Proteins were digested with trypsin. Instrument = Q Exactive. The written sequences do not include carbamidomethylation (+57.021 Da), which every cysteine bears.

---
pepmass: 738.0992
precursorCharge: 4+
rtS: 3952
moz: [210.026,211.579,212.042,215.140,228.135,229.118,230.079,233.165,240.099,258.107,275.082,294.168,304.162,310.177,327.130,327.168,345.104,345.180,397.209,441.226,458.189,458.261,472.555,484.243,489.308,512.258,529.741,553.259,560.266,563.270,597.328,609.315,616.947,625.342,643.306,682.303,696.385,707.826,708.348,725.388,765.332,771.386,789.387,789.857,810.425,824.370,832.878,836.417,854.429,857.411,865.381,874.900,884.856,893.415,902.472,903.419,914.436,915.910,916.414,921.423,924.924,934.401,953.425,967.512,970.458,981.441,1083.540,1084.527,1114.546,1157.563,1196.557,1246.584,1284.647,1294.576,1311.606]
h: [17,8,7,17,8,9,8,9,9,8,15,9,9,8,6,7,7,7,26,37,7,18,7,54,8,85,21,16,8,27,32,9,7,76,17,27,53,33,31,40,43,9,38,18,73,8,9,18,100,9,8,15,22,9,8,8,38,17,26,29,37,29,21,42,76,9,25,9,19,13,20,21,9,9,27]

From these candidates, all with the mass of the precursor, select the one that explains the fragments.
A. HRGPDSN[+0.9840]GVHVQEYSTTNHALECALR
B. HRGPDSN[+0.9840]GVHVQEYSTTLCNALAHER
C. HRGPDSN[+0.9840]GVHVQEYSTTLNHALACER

Selected: B, HRGPDSN[+0.9840]GVHVQEYSTTLCNALAHER. b and y ions matched: 10 for A, 17 for B and 12 for C.

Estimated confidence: 98%
Peak assignments: [(512.258, "y4"), (970.458, "y8"), (625.342, "y5"), (810.425, "y7"), (696.385, "y6"), (765.332, "b7"), (924.924, "b17-H2O^2"), (441.226, "y3"), (707.826, "b13^2"), (921.423, "b9"), (563.270, "b5"), (397.209, "y7-NH3^2"), (1083.540, "y9"), (529.741, "b10^2"), (953.425, "y8-NH3"), (1246.584, "b23-NH3^2"), (643.306, "b12^2"), (215.140, "internal TL"), (275.082, "internal CN"), (874.900, "b16-NH3^2"), (1157.563, "b11"), (1084.527, "y19-NH3^2"), (294.168, "b2"), (240.099, "internal QE-H2O"), (832.878, "b15^2"), (304.162, "y2"), (824.370, "b15-NH3^2"), (258.107, "internal QE"), (903.419, "b9-H2O"), (228.135, "internal VQ")]